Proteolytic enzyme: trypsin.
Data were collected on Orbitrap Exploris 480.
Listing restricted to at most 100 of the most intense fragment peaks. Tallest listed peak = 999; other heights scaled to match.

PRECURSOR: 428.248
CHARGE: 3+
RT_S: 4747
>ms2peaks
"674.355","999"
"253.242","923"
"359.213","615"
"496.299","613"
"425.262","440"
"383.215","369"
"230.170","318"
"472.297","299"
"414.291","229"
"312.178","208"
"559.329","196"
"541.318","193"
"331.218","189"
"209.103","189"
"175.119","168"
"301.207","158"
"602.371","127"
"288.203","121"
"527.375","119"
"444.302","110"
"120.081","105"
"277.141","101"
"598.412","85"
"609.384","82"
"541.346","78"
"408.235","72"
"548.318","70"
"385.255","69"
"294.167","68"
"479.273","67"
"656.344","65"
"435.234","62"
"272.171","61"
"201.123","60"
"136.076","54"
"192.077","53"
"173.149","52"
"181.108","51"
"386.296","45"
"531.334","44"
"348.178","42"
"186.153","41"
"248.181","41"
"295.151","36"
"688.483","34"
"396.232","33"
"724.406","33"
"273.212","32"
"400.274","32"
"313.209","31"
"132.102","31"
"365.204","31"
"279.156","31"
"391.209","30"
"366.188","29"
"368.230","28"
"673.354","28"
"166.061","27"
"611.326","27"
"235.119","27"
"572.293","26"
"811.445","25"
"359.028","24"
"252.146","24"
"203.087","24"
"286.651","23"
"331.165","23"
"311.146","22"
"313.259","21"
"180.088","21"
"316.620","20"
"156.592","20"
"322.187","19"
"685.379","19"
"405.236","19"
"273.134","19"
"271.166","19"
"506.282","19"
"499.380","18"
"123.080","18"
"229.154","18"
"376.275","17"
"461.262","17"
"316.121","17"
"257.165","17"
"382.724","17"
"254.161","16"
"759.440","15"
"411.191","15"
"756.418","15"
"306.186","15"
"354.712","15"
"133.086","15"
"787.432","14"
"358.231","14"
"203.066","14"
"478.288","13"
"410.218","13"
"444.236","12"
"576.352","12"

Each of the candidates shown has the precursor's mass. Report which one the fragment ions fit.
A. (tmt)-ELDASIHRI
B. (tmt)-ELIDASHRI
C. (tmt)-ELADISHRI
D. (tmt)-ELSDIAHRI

(tmt)-ELSDIAHRI, candidate D.

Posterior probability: 99%
Ions assigned: 132.102 = y1, 181.108 = internal AH-CO, 201.123 = internal LS, 203.066 = internal SD, 209.103 = internal AH, 230.170 = intact tag, 288.203 = y2, 294.167 = internal HR, 322.187 = internal IAH, 331.218 = a1, 359.213 = b1, 365.204 = internal AHR, 408.235 = y3-NH3, 425.262 = y3, 444.302 = a2, 472.297 = b2, 478.288 = y4-H2O, 479.273 = y4-NH3, 496.299 = y4, 531.334 = a3, 541.318 = b3-H2O, 559.329 = b3, 609.384 = y5, 656.344 = b4-H2O, 674.355 = b4, 724.406 = y6, 759.440 = a5, 787.432 = b5, 811.445 = y7